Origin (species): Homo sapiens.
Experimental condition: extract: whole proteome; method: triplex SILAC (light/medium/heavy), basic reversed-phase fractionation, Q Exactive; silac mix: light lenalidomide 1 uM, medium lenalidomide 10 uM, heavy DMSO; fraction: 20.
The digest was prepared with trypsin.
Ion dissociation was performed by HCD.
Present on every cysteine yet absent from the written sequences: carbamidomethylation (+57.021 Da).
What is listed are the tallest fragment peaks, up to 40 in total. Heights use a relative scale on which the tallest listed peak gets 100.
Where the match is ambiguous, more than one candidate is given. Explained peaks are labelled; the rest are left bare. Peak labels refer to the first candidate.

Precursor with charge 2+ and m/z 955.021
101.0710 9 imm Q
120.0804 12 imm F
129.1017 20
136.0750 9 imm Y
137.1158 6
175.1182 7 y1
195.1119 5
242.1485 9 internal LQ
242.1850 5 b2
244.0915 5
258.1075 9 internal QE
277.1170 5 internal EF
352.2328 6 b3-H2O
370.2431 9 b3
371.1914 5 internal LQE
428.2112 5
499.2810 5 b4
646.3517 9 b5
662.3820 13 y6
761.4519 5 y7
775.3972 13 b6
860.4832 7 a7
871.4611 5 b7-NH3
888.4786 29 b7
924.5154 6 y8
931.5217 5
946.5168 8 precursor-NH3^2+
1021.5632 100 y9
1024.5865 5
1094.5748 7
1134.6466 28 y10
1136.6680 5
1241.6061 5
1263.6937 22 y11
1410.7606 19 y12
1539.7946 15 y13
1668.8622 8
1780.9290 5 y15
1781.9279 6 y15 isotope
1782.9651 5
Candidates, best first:
  KLQEFELPYVSVTSLR 99%
Molecular formula: C88H141N21O26 | Share of listed intensity explained: 82% | Taxon: Homo sapiens | Precursor neutral mass: 1908.027 Da | Order taken from the database: S11-L15